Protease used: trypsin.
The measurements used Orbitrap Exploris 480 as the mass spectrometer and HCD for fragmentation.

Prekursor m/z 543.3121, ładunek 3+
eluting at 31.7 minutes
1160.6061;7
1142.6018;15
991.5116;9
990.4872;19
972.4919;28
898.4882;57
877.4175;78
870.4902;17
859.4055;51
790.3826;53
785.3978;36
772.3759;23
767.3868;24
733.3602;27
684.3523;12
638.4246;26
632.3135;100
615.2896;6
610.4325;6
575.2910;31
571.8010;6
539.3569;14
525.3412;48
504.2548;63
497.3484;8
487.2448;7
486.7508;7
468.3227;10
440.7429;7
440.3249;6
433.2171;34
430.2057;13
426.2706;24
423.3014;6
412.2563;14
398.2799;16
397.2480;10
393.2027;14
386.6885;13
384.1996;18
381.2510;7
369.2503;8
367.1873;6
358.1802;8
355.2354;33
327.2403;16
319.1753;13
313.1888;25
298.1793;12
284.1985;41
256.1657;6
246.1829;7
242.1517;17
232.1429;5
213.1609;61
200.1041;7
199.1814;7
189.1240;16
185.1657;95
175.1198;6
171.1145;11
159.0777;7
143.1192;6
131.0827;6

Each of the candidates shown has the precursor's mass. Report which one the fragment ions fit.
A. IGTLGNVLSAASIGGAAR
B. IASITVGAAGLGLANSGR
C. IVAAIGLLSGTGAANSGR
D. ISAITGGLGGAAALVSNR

IVAAIGLLSGTGAANSGR, candidate C.

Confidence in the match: 99%
What each peak is:
internal-GT-28 131.0827
internal-VA-28 143.1192
internal-GT 159.0777
internal-VA 171.1145
y1 175.1198
a2 185.1657
internal-GAA 200.1041
b2 213.1609
y2 232.1429
internal-VAA 242.1517
internal-AAI 256.1657
b3 284.1985
internal-AAIG 313.1888
y3 319.1753
a4 327.2403
b4 355.2354
y8-18^2 358.1802
y8^2 367.1873
y9-18^2 386.6885
y10-18^2 430.2057
y4 433.2171
a5 440.3249
b5 468.3227
y11-18^2 486.7508
y11-17^2 487.2448
a6 497.3484
y5 504.2548
b6 525.3412
y13-18^2 571.8010
y6 575.2910
a7 610.4325
y7-17 615.2896
y7 632.3135
b7 638.4246
y8 733.3602
y9-18 772.3759
y9 790.3826
y10-18 859.4055
y10 877.4175
y11-18 972.4919
y13-18 1142.6018
y13 1160.6061